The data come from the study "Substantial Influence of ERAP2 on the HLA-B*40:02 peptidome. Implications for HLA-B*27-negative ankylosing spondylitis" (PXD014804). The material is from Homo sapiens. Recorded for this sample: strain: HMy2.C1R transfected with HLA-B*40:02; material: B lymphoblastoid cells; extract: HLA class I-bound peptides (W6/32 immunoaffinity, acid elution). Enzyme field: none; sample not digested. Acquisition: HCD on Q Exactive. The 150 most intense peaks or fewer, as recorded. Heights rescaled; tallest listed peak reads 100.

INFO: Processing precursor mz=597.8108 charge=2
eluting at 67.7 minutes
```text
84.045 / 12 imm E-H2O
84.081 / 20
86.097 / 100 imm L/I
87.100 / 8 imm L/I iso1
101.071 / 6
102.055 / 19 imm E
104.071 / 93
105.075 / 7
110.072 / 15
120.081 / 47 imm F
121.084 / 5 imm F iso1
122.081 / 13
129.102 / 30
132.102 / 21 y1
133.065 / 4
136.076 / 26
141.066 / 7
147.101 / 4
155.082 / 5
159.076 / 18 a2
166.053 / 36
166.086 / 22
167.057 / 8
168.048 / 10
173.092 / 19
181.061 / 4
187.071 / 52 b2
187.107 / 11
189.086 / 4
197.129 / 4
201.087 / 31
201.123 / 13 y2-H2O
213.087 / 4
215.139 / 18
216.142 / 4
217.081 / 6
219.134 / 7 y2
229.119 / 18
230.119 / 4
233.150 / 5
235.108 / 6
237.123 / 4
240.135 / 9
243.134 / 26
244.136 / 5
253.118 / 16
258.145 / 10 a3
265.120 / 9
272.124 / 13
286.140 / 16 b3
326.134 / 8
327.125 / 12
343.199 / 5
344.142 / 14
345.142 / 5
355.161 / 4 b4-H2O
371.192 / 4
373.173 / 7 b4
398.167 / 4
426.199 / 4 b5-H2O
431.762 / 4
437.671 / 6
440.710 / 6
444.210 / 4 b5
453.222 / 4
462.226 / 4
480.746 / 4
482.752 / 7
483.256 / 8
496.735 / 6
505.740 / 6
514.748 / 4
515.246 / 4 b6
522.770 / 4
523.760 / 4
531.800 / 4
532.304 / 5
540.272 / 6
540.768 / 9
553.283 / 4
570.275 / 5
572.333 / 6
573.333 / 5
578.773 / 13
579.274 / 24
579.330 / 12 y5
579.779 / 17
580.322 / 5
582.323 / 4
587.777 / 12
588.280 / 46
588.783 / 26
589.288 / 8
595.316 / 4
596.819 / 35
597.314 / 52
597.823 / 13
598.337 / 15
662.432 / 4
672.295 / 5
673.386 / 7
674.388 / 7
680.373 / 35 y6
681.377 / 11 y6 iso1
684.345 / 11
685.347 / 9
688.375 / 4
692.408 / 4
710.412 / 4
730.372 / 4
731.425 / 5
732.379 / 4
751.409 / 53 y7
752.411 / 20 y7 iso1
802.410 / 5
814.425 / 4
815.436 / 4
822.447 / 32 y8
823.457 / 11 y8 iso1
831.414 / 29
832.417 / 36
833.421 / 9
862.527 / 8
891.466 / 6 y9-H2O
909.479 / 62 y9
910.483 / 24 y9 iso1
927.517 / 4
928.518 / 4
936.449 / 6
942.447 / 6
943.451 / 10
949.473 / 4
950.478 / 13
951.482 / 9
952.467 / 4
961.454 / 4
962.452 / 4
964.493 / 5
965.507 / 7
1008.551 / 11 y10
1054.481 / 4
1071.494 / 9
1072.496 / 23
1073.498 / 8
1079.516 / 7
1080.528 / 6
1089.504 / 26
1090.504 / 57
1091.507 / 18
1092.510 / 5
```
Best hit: GEVSAATGRFSL
How sure: 0.99
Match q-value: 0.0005; From protein: Cytochrome P450 7B1 (CYP7B1, O75881); Taxon: Homo sapiens; Neutral mass: 1193.607 Da; Stretches of unproven order: G1-E2, G8-F10